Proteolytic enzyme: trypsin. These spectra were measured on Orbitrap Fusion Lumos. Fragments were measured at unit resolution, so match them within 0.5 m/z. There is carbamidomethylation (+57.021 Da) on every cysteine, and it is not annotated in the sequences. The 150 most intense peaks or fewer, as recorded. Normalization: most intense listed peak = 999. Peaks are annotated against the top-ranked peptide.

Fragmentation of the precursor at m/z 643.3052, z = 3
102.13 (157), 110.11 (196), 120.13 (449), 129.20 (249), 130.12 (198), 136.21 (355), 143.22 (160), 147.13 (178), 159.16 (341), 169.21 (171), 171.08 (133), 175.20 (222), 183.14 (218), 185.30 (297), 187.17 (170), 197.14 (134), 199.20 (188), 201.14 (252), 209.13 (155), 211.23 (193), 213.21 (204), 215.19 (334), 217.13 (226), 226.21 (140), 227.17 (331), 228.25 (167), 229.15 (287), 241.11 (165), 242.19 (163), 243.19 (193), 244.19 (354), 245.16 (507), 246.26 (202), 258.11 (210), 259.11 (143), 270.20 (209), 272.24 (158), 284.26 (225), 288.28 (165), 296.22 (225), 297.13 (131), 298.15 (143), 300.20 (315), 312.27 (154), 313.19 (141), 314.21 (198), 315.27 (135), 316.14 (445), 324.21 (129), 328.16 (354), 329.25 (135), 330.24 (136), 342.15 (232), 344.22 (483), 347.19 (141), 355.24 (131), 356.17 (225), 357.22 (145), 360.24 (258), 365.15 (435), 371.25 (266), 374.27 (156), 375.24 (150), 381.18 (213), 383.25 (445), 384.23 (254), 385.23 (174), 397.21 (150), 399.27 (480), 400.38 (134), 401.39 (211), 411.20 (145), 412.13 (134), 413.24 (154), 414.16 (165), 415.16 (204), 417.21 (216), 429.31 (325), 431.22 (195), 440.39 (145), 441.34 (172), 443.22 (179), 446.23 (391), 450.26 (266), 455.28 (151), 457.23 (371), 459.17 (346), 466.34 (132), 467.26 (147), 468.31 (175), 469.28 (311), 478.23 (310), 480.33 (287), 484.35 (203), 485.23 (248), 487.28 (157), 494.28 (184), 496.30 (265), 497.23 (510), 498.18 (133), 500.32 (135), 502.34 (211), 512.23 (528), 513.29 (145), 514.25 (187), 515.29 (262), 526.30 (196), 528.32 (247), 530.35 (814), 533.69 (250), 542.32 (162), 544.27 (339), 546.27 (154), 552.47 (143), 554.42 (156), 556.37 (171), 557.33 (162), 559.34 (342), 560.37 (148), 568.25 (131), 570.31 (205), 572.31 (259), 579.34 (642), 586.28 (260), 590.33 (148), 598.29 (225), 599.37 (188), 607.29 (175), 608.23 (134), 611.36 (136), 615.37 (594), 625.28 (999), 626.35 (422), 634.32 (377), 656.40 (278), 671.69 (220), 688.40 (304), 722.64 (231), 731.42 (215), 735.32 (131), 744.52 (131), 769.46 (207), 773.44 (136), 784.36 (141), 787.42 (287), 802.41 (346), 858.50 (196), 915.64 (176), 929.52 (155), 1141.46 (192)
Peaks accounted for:
175.20	y1 +R
446.23	y4 +AEA
559.34	y5 +L
688.40	y6 +E
787.42	y7 +V
858.50	y8 +A
929.52	y9 +A
590.33	y11 2+ +LH
722.64	y13 2+ +TY
227.17	b2 +[-17.0265]-QD
356.17	b3 +E
485.23	b4 +E
586.28	b5 +T
500.32	b8 2+ +YLH
1141.46	b10 +AA
328.16	a3
110.11	H immonium
136.21	Y immonium
560.37	y5 isotope
Sequence: [-17.0265]-QDEETYLHAAVELAEAR
Conf.: 99%
Mods: cyclisation to pyroglutamate on the N-terminus | Cleavages seen: 12 of 16 | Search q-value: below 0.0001 | Observed mass: 1926.894 Da